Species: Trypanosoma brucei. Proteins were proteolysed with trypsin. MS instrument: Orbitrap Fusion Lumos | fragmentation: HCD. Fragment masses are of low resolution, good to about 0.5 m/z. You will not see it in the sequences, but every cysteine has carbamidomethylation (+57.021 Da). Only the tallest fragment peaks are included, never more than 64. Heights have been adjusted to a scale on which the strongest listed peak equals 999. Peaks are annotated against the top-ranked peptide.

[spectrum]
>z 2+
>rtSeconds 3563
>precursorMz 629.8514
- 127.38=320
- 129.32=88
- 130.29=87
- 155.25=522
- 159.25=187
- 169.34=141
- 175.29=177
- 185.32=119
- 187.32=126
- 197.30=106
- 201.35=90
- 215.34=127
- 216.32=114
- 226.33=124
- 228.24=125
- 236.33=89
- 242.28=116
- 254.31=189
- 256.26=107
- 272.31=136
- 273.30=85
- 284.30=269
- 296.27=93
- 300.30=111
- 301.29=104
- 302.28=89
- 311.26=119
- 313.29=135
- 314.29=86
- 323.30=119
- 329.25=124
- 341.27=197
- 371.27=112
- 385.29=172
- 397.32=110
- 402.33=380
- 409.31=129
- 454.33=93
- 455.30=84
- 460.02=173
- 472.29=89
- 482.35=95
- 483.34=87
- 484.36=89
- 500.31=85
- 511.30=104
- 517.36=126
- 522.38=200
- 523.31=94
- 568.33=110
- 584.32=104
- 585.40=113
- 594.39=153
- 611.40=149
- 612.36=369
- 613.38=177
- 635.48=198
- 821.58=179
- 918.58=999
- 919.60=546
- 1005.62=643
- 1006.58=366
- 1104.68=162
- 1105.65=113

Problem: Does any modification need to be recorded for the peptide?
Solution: The answer is no.

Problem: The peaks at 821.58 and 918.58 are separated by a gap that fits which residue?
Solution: The gap comes to 97.00. The residue that fits is proline (P), residue mass 97.05.

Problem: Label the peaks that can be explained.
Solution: y1 at 175.29 | y3 at 409.31 | y4 at 522.38 | y5 at 635.48 | y6 at 821.58 | y7 at 918.58 | y7^2+ at 460.02 | y8 at 1005.62 | y9 at 1104.68 | b2 at 155.25 | b3 at 254.31 | b4 at 341.27 | y2-H2O at 228.24 | b4-H2O at 323.30 | a3 at 226.33 | a4 at 313.29 | immonium W at 159.25 | y4 isotope at 523.31 | y7 isotope at 919.60 | y8 isotope at 1006.58 | y9 isotope at 1105.65

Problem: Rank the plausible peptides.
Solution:
1. GPVSPWLLYAR | 99%